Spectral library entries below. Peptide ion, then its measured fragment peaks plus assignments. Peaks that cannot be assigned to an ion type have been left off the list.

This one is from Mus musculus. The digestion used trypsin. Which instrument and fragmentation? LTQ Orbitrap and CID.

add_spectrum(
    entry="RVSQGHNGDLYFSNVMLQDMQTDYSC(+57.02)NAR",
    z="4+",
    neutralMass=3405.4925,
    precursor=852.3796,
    mz_array=np.array([360.198,476.222,493.702,520.229,532.764,557.732,558.936,607.260,614.247,614.296,640.311,640.646,687.830,721.339,765.020,765.354,770.323,788.367,807.706,837.901,841.388,879.731,885.350,903.421,934.085,959.964,963.096,968.387,986.398,1016.439,1016.773,1023.993,1054.453,1054.788,1078.132,1081.506,1096.445,1114.456,1147.026,1211.055,1319.092,1342.513,1343.510,1360.524]),
    intensity_array=np.array([109,84,79,540,97,81,93,999,82,256,103,135,204,273,127,197,475,202,229,626,310,316,622,622,450,454,287,74,677,66,148,302,85,246,228,550,159,294,279,173,127,68,74,129]),
    ion=["y3","b9++","y8++","y4","b10++","y9++","b15+++","y5","y10-H2O++","b11++","b17+++","b17+++ M+1","b12++","b19+++","b20+++","b20+++ M+1","y6","b14++","b21+++","b15++","b22+++","b23+++","y7","b16++","b24+++","b17++","b25+++","y8-H2O","y8","b26+++","b26+++ M+1","b18++","b27+++","b27+++ M+1","b28+++","b19++","y9-H2O","y9","b20++","b21++","b23++","y11-H2O","y11-H2O M+1","y11"]
)
Probability correct: 0.99

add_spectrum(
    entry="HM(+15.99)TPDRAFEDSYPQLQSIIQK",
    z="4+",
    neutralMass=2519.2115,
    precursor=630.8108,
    mz_array=np.array([226.118,275.171,358.718,388.255,415.260,467.260,501.339,518.810,519.303,527.815,564.574,588.371,602.269,643.266,644.955,652.271,673.966,698.417,699.404,711.660,716.429,724.797,733.803,749.355,792.041,792.375,829.513,846.358,902.900,957.571,966.929,1001.439,1001.941,1054.624,1066.986]),
    intensity_array=np.array([59,29,27,110,73,38,90,50,121,637,208,273,351,62,108,131,150,31,22,45,379,233,999,162,64,113,196,479,83,27,25,27,43,56,45]),
    ion=["internal-PQ","y2","y6++","y3","y7++","internal-PQLQ","y4","y9-H2O++","y9-NH3++","y9++","b14+++","y5","b15+++","b11-H2O++","b16+++","b11++","b17+++","y6-H2O","y6-NH3","b18+++","y6","b12-H2O++","b12++","b19+++","b20+++","b20+++ M+1","y7","b14++","b15++","y8","b16++","b17-H2O++","b17-NH3++","y9","b18++"]
)
Probability correct: 0.99